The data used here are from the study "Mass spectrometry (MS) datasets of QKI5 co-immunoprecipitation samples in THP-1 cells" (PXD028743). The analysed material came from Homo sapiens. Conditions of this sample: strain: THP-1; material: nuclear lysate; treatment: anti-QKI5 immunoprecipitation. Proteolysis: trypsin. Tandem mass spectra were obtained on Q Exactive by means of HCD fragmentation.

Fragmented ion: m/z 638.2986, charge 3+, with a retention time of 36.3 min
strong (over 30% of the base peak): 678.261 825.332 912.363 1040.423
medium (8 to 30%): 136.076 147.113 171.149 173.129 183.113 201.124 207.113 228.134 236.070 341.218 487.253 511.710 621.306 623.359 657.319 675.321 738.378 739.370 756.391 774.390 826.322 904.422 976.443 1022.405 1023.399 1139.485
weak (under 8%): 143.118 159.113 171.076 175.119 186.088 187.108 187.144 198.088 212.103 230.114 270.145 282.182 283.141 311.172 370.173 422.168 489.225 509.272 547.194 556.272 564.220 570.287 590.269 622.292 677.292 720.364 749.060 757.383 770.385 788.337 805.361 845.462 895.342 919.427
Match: VTQGTTSVVQSFNRGD[Carbamidomethyl]C[Carbamidomethyl]
Probability correct: 70%
Alternative assignments: something unlisted 30%
Fragment matches: y4 564.22; y5 678.26; y6 825.33; y7 912.36; y8 1040.42; y9 1139.49; b2 201.12; b5 487.25; b7 675.32; b8 774.39; y4-NH3 547.19; y7-NH3 895.34; y8-H2O 1022.41; y8-NH3 1023.40; y8-H2O++ 511.71; b2-H2O 183.11; b3-H2O 311.17; b6-H2O 570.29; b7-H2O 657.32; b8-H2O 756.39; b8-NH3 757.38; a2 173.13; internal SV-CO 159.11; internal QG 186.09; internal SV 187.11; internal TQ-H2O 212.10; internal VQ 228.13; internal TQ 230.11